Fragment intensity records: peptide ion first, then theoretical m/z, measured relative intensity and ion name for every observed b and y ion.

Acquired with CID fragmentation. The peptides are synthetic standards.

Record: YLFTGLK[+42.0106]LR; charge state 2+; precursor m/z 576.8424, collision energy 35
175.119 3 y1
277.155 38 b2
288.203 15 y2
365.235 1 y6²⁺
424.223 14 b3
433.245 2 b7²⁺
438.769 28 y7²⁺
458.309 20 y3
489.787 3 b8²⁺
525.271 19 b4
571.393 20 y4
628.414 42 y5
695.376 10 b6
729.462 42 y6
865.482 10 b7
876.530 100 y7
978.566 7 b8

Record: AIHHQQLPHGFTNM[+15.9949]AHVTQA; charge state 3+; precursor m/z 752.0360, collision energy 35
230.127 7 b4²⁺
319.161 19 y3
322.187 26 b3
358.185 2 b6²⁺
387.184 2 y7²⁺
414.727 9 b7²⁺
418.230 5 y4
459.246 14 b4
463.254 7 b8²⁺
494.729 5 y9²⁺
531.783 47 b9²⁺
555.289 14 y5
560.294 23 b10²⁺
568.264 2 y10²⁺
587.305 23 b5
596.774 5 y11²⁺
626.326 12 y6
633.828 28 b11²⁺
665.304 23 y12²⁺
684.352 12 b12²⁺
713.830 65 y13²⁺
715.363 40 b6
741.373 21 b13²⁺
770.372 12 y14²⁺
773.361 5 y7
814.891 21 b14²⁺
828.448 70 b7
834.402 12 y15²⁺
850.410 51 b15²⁺
887.404 28 y8
898.431 30 y16²⁺
918.939 93 b16²⁺
925.500 9 b8
966.960 100 y17²⁺
968.473 91 b17²⁺
988.452 23 y9
1018.997 30 b18²⁺
1035.490 21 y18²⁺
1062.559 7 b9
1083.026 5 b19²⁺
1092.032 2 y19²⁺
1135.520 7 y10
1192.542 21 y11
1426.653 5 y13

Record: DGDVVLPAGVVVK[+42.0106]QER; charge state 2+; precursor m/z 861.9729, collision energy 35
288.083 3 b3
387.151 5 b4
432.220 3 y3
486.219 10 b5
562.825 3 y10²⁺
599.304 29 b6
602.326 7 y4
619.367 6 y11²⁺
668.901 2 y12²⁺
696.356 1 b7
701.394 6 y5
718.435 1 y13²⁺
767.393 3 b8
775.949 1 y14²⁺
800.462 8 y6
804.459 1 y15²⁺
824.415 2 b9
899.531 2 y7
923.483 5 b10
956.552 6 y8
1022.552 4 b11
1027.589 1 y9
1121.620 4 b12
1124.642 100 y10
1237.726 23 y11
1291.726 4 b13
1336.795 5 y12
1419.784 1 b14

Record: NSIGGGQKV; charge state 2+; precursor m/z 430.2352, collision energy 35
202.082 21 b2
246.181 7 y2
315.166 53 b3
329.698 5 y7²⁺
371.696 50 b8²⁺
372.188 24 b4
373.214 7 y8²⁺
374.240 5 y3
488.283 13 y5
545.304 100 y6
614.289 10 b7
658.388 41 y7
742.384 26 b8
745.420 3 y8

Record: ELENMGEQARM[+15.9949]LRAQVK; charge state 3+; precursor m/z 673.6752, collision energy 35
243.134 3 b2
246.181 1 y2
357.735 1 y6²⁺
372.177 2 b3
445.277 2 y4
486.219 2 b4
509.303 5 y8²⁺
544.821 9 y9²⁺
579.764 4 b10²⁺
601.378 3 y5
608.851 18 y10²⁺
617.260 9 b5
701.883 54 y12²⁺
767.403 33 y13²⁺
803.324 3 b7
823.393 1 b14²⁺
824.424 67 y14²⁺
861.497 2 y7
887.422 9 b15²⁺
888.946 100 y15²⁺
931.383 1 b8
936.956 28 b16²⁺
945.488 8 y16²⁺

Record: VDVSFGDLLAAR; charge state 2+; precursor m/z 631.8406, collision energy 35
215.103 9 b2
246.156 9 y2
314.171 13 b3
317.193 35 y3
358.208 9 y7²⁺
401.203 13 b4
430.277 26 y4
475.259 13 y9²⁺
524.793 30 y10²⁺
543.361 22 y5
548.271 26 b5
582.306 9 y11²⁺
605.293 9 b6
658.388 17 y6
715.410 100 y7
720.320 9 b7
833.404 13 b8
862.478 65 y8
946.488 26 b9
949.510 78 y9
1017.525 17 b10
1048.579 17 y10
1088.562 13 b11

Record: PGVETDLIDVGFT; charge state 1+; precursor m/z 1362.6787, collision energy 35
383.193 2 b4
484.240 6 b5
538.251 2 y5
599.267 29 b6
651.335 2 y6
712.351 21 b7
764.419 3 y7
825.435 51 b8
940.462 100 b9
980.494 2 y9
1039.531 75 b10
1096.552 22 b11
1208.604 2 y11
1243.620 65 b12

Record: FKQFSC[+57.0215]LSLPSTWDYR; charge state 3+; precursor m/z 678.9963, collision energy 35
338.182 16 y2
370.672 1 y5²⁺
404.229 1 b3
453.209 10 y3
456.226 3 b7²⁺
462.714 69 y7²⁺
499.742 8 b8²⁺
519.256 9 y8²⁺
551.298 5 b4
556.284 36 b9²⁺
604.810 6 b10²⁺
619.314 3 y10²⁺
638.330 4 b5
639.289 16 y4
648.326 5 b11²⁺
699.330 6 y11²⁺
740.336 6 y5
742.846 2 y12²⁺
791.890 6 b13²⁺
798.360 2 b6
816.380 2 y13²⁺
827.368 6 y6
849.403 13 b14²⁺
880.409 2 y14²⁺
911.444 5 b7
924.421 100 y7
930.935 2 b15²⁺
998.476 12 b8
1037.505 4 y8
1111.560 45 b9
1124.537 4 y9

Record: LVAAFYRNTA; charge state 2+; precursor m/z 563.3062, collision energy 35
191.103 1 y2
213.160 26 b2
284.197 20 b3
305.146 2 y3
355.234 20 b4
386.193 4 y6²⁺
421.711 4 y7²⁺
457.230 20 y8²⁺
461.247 18 y4
468.259 5 b8²⁺
502.302 27 b5
506.764 5 y9²⁺
518.782 97 b9²⁺
624.310 54 y5
665.366 11 b6
771.378 64 y6
821.467 10 b7
842.416 30 y7
913.453 100 y8
935.510 8 b8
1012.521 2 y9

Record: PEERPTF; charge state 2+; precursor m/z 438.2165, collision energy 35
166.086 9 y1
227.103 27 b2
267.134 2 y2
305.153 3 b5²⁺
356.145 39 b3
364.187 24 y3
389.690 2 y6²⁺
512.246 13 b4
520.288 14 y4
609.299 2 b5
649.330 100 y5
710.347 9 b6
778.373 47 y6